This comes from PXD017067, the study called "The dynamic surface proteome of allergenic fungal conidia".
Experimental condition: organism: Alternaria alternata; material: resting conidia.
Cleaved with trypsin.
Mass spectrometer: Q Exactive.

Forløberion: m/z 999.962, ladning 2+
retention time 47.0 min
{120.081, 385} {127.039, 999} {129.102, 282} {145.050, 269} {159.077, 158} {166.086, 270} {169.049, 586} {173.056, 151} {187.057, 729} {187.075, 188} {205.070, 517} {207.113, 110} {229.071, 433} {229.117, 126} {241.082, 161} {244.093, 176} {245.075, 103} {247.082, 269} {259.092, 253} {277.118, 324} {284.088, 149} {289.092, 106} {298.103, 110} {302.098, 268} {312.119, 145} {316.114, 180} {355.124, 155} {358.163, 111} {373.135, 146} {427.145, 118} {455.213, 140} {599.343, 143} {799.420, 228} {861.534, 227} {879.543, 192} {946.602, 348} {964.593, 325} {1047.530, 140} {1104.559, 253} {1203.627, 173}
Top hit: KLELDEAFTGVEEADGEF - 0.90
Molecular formula: C88H131N19O34 | Protein match: 60S ribosomal protein (AA0117_g7267, A0A177DFZ5)
Peak annotations:
ion	m/z
F immonium	120.081
y2-H2O+	277.118
y1+	166.086
b10+	1104.559
b7+	799.420
b11+	1203.627
b5+	599.343
b9+	1047.530